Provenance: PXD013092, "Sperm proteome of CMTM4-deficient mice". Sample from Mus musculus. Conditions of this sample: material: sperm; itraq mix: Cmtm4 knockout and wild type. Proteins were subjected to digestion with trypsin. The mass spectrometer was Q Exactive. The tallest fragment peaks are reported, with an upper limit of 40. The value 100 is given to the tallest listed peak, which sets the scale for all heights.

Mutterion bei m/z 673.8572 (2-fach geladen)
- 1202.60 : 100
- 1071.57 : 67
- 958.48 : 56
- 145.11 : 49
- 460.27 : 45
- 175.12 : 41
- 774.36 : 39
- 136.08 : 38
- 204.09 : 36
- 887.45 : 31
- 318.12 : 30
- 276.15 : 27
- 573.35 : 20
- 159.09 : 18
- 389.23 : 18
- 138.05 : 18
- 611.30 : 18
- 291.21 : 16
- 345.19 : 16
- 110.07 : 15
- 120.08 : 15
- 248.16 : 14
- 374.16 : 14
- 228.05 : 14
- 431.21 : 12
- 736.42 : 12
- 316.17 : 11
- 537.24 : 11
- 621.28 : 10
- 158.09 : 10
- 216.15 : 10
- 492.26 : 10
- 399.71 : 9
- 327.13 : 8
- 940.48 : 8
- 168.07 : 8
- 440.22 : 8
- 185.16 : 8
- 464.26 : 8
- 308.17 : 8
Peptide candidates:
#1 (itraq4)-MLALYYLC(cam)R: 99%
Modified residues: an iTRAQ 4-plex tag on the N-terminus and carbamidomethylation on C8 | Molecular formula: C59[13C]3H99N14[15N]O14S2 | Calculated monoisotopic mass: 1345.7008 Da | Precursor error: -0.7 ppm | Backbone bonds with an ion: 6 of 8 | Source protein: Tetratricopeptide repeat protein 21B (Ttc21b, Q0HA38) | Position in protein: 251-259 | Protein's organism: Mus musculus | Precursor neutral mass: 1345.700 Da | Order taken from the database: Y6-C8
Matched peaks: imm. Y 136.08 | tag ion 145.11 | y1-NH3 158.09 | y1 175.12 | a1 248.16 | b1 276.15 | y2-NH3 318.12 | internal YY 327.13 | b2 389.23 | y3-NH3 431.21 | internal LYY 440.22 | b3 460.27 | b4 573.35 | y4 611.30 | b5 736.42 | y5 774.36 | y6 887.45 | y7 958.48 | y8 1071.57